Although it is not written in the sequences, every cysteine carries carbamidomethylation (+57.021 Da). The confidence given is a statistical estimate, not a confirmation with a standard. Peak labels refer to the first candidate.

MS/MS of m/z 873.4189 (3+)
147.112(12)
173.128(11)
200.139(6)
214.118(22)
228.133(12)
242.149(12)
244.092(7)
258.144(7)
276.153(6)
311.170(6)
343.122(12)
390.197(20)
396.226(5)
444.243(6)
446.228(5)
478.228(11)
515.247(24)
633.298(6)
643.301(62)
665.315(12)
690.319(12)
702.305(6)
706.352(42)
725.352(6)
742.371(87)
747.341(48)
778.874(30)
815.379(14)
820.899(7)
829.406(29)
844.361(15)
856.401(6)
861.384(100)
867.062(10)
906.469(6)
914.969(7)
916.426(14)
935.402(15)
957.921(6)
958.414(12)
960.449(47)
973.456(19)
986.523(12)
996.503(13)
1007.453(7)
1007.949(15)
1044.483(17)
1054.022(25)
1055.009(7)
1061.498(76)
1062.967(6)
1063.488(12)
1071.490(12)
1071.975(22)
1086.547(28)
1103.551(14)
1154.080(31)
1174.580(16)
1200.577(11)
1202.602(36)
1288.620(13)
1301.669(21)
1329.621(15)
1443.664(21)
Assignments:
y1 147.112
y2 276.153
y3 390.197
y5 633.298
y6 690.319
y7 747.341
y8 861.384
y9 960.449
y10 1061.498
y11 1174.580
y12 1288.620
y2-H2O 258.144
y8-NH3 844.361
Proposed peptides:
  (ac)-GDSTLQVSSGLNENLTVNGGGWNEK 0.90
Intensity explained: 31%; Backbone bonds with an ion: 11 of 24; From protein: Protein LYRIC (MTDH, Q86UE4); Location: 265-289; Protein's organism: Homo sapiens

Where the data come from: Organism of origin: Homo sapiens. Protein cleavage by trypsin. Fragmented by HCD.